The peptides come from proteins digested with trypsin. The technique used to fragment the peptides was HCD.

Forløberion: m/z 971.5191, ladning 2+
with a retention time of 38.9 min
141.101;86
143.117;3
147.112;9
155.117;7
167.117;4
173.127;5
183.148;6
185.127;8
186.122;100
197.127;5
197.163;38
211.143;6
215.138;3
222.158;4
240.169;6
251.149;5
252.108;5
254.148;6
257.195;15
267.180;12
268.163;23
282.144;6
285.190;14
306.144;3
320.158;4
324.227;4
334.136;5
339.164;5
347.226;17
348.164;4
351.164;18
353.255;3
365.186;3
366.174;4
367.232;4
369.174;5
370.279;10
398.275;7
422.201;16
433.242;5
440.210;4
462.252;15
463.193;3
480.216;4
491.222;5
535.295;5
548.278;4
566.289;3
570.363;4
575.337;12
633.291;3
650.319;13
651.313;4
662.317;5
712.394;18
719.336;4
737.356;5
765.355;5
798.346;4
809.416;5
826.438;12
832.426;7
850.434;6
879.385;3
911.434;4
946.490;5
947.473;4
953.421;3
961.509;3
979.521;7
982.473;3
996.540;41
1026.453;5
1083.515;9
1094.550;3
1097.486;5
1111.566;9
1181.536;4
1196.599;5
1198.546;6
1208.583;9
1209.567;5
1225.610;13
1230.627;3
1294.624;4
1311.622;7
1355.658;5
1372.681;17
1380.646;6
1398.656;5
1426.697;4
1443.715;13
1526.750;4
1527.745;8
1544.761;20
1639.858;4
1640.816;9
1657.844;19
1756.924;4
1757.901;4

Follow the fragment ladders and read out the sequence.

The 2+ precursor at m/z 971.5191 corresponds to a neutral mass of 1941.024 Da.

Take water plus a proton (19.018) as the start and read the y series from the C-terminus:
y1 147.112: +128.094 = K
y3 347.226: +200.114 = possibly L/I + S, or T + V (order not shown)
y4 462.252: +115.026 = D
y5 575.337: +113.085 = L/I
y6 712.394: +137.057 = H
y7 826.438: +114.044 = N
y9 996.540: +170.102 = possibly A + V, or G + L/I (order not shown)
y10 1111.566: +115.026 = D
y11 1225.610: +114.044 = N
y12 1372.681: +147.071 = F
y13 1443.715: +71.034 = A
y14 1544.761: +101.046 = T
y15 1657.844: +113.083 = L/I
y16 1756.924: +99.080 = V
MH+ minus the last y ion: 185.11 = K with the terminal +57.02

Here is the b series, read from the N-terminus and starting from a proton (1.007):
b1 186.122: +185.115 = K with the terminal +57.02
b2 285.190: +99.068 = V
b3 398.275: +113.085 = L/I
b5 570.363: +172.088 = possibly A + T (order not shown)
b 946.490: +376.127 = a stretch of undetermined residues

These steps get as far as [Carbamidomethyl]-KVLTAFND{170.102}NHLD{200.114}K, leaving the gaps open. L is written for L/I.

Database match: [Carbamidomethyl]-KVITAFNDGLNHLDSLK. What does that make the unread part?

GL weighs 170.106, for the gap of 170.102.
SL weighs 200.116, for the gap of 200.114.
The whole peptide comes to 1941.032 Da, against 1941.024 measured.

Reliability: probable, 90%
Identified fragments:
| m/z | ion |
|---|---|
| 147.112 | y(1) |
| 186.122 | b(1) |
| 197.127 | int(IT-18) |
| 215.138 | int(IT) |
| 251.149 | int(HL) |
| 252.108 | int(NH) |
| 257.195 | a(2) |
| 267.180 | b(2)-18 |
| 268.163 | b(2)-17 |
| 285.190 | b(2) |
| 320.158 | int(TAF) |
| 347.226 | y(3) |
| 366.174 | int(HLD) |
| 370.279 | a(3) |
| 398.275 | b(3) |
| 433.242 | int(ITAF) |
| 462.252 | y(4) |
| 480.216 | int(NHLD) |
| 570.363 | b(5) |
| 575.337 | y(5) |
| 712.394 | y(6) |
| 809.416 | y(7)-17 |
| 826.438 | y(7) |
| 946.490 | b(8) |
| 979.521 | y(9)-17 |
| 996.540 | y(9) |
| 1094.550 | y(10)-17 |
| 1111.566 | y(10) |
| 1208.583 | y(11)-17 |
| 1225.610 | y(11) |
| 1355.658 | y(12)-17 |
| 1372.681 | y(12) |
| 1426.697 | y(13)-17 |
| 1443.715 | y(13) |
| 1526.750 | y(14)-18 |
| 1527.745 | y(14)-17 |
| 1544.761 | y(14) |
| 1640.816 | y(15)-17 |
| 1657.844 | y(15) |
| 1756.924 | y(16) |